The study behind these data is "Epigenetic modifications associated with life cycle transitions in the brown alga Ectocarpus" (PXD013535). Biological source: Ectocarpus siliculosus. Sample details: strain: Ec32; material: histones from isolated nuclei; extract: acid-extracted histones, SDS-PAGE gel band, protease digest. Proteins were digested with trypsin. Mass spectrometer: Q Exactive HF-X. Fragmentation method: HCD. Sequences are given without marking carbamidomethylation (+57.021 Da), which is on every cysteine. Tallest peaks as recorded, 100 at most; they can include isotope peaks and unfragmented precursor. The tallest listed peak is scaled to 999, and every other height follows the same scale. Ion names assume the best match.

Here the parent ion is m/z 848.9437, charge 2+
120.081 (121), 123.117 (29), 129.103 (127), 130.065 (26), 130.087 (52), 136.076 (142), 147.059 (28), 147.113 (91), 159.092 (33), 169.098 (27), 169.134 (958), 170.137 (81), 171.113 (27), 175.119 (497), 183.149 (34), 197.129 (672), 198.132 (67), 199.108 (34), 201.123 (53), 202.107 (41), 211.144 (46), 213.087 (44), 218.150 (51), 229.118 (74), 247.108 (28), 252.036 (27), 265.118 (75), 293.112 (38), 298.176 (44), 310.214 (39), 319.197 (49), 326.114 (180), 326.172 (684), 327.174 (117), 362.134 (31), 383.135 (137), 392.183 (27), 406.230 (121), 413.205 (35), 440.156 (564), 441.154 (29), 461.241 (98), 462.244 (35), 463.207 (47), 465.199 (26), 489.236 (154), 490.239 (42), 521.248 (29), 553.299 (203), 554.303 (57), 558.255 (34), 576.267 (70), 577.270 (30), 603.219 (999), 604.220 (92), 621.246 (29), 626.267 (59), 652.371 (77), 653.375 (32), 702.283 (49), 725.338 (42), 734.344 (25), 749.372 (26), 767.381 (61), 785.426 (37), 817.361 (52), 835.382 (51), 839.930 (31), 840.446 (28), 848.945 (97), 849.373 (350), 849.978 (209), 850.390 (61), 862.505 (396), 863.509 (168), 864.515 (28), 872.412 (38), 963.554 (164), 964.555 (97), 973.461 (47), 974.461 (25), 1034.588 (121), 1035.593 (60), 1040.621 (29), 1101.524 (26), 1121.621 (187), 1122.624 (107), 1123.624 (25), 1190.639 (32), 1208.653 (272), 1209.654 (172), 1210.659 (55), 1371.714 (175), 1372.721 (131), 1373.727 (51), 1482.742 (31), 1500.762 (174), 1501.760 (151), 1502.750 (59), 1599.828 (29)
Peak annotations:
mz,ion
120.08,imm F
129.10,y1-H2O
130.09,y1-NH3
136.08,imm Y
147.11,y1
169.13,a2
170.14,a2 iso1
171.11,int. TP-CO
183.15,int. PL-CO
197.13,b2
198.13,b2 iso1
199.11,int. TP
201.12,y2-NH3
211.14,int. PL
218.15,y2
229.12,int. VE
265.12,int. EY-CO
293.11,int. EY
298.18,a3
310.21,int. PLV
319.20,y3
326.17,b3
327.17,b3 iso1
392.18,int. VEY
406.23,y4
461.24,a4
462.24,a4 iso1
489.24,b4
490.24,b4 iso1
553.30,y5
554.30,y5 iso1
558.26,b5-H2O
576.27,b5
577.27,b5 iso1
652.37,y6
653.38,y6 iso1
734.34,b7
835.38,b8
839.93,precursor-H2O^2
848.95,precursor^2
862.51,y8
863.51,y8 iso1
864.52,y8 iso2
963.55,y9
964.56,y9 iso1
1034.59,y10
1035.59,y10 iso1
1121.62,y11
1122.62,y11 iso1
1123.62,y11 iso2
1190.64,y12-H2O
1208.65,y12
1209.65,y12 iso1
1210.66,y12 iso2
1371.71,y13
1372.72,y13 iso1
1373.73,y13 iso2
1482.74,y14-H2O
1500.76,y14
1501.76,y14 iso1
1599.83,y15
Proposed peptide: PVEYSSATPLVFSTAK
Conf.: 99%
Chemical formula: C78H121N17O25 | Organism: Ectocarpus siliculosus | Precursor neutral mass: 1695.873 Da | Specificity: one end was not made by the enzyme